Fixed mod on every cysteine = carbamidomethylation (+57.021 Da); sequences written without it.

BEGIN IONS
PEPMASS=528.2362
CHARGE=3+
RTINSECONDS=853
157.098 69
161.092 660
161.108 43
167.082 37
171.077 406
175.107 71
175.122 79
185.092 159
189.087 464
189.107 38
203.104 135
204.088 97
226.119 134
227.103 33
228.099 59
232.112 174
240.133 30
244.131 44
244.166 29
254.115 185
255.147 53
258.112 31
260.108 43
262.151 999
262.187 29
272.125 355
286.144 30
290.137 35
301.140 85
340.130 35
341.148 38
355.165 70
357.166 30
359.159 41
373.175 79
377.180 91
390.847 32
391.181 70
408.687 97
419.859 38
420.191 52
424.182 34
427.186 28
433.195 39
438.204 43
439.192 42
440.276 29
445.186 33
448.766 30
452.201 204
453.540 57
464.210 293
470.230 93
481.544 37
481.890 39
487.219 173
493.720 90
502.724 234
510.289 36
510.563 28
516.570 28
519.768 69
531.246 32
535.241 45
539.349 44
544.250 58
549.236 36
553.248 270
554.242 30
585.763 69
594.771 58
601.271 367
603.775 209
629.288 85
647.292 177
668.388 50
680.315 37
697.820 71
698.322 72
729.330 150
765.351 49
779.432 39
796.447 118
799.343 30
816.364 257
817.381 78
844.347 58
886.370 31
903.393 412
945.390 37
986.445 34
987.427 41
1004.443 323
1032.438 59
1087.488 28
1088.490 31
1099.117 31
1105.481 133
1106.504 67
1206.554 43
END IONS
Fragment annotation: 161.092 a2, 171.077 b2-H2O, 175.107 internal TT-CO, 175.122 y1, 185.092 internal TT-H2O, 189.087 b2, 203.104 internal TT, 262.151 y2, 272.125 b3-H2O, 290.137 b3, 301.140 y5²⁺, 359.159 b4-H2O, 377.180 y3, 391.181 internal TTST, 408.687 y7²⁺, 452.201 y8²⁺, 464.210 y4, 493.720 y9-H2O²⁺, 502.724 y9²⁺, 544.250 y10-H2O²⁺, 553.248 y10²⁺, 594.771 b12-H2O²⁺, 601.271 y5, 603.775 b12²⁺, 647.292 y12²⁺, 680.315 b7, 697.820 y13²⁺, 698.322 y13²⁺ M+1, 729.330 y6, 799.343 y7-NH3, 816.364 y7, 886.370 y8-NH3, 903.393 y8, 986.445 y9-H2O, 987.427 y9-NH3, 1004.443 y9, 1087.488 y10-H2O, 1088.490 y10-H2O M+1, 1105.481 y10, 1206.554 y11
Candidates:
1) STTSTTTSSQHSDSR, 99%
PTMs: none | Molecular formula: C59H99N21O30 | Calculated monoisotopic mass: 1581.6867 Da | Precursor mass error: +0.1 ppm | Share of listed intensity explained: 69% | Backbone bonds with an ion: 13 of 14 | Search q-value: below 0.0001 | Source protein: Heat shock protein hsp21.4 (Hsp21.4, Q5R1P5) | Residues: 60-74 | Precursor neutral mass: 1581.687 Da

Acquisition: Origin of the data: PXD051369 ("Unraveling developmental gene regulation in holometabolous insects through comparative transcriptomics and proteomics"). The analysed material came from Bombyx mori. Proteins were digested with trypsin. Instrument: Orbitrap Exploris 480 (fragmentation by HCD).